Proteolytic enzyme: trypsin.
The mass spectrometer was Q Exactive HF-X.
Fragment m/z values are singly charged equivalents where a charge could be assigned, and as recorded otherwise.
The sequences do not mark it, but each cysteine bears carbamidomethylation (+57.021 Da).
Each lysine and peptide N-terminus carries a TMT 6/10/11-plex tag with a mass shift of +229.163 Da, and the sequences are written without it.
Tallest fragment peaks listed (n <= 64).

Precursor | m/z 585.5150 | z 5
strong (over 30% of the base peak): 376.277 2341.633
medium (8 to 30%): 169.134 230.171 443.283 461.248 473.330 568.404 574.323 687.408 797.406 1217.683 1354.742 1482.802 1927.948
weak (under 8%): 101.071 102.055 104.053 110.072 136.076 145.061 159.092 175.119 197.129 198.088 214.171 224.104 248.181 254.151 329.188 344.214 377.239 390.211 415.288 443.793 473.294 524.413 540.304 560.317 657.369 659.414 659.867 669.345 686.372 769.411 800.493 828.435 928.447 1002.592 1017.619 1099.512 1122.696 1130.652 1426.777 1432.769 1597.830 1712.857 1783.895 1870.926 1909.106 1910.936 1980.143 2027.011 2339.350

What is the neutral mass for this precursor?
Evaluating 5 × (m/z − 1.00728) gives 2922.539 Da.

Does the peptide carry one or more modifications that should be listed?
No reportable modification.

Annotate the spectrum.
175.119 is y1; 1002.592 is y6; 1130.652 is y7; 1217.683 is y8; 1354.742 is y9; 1482.802 is y11; 1597.830 is y12; 1712.857 is y13; 1783.895 is y14; 1870.926 is y15; 1927.948 is y16; 2027.011 is y17; 344.214 is b1; 443.283 is b2; 574.323 is b3; 687.408 is b4; 800.493 is b5; 1910.936 is y16-NH3; 415.288 is a2; 659.414 is a4; 254.151 is int PVG; 101.071 is Imm-Q; 102.055 is Imm-E; 104.053 is Imm-M; 110.072 is Imm-H; 230.171 is tag ion

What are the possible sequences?
NVMLLPVGSADDGAHSQNEKLNR
Reliability: very high, 99%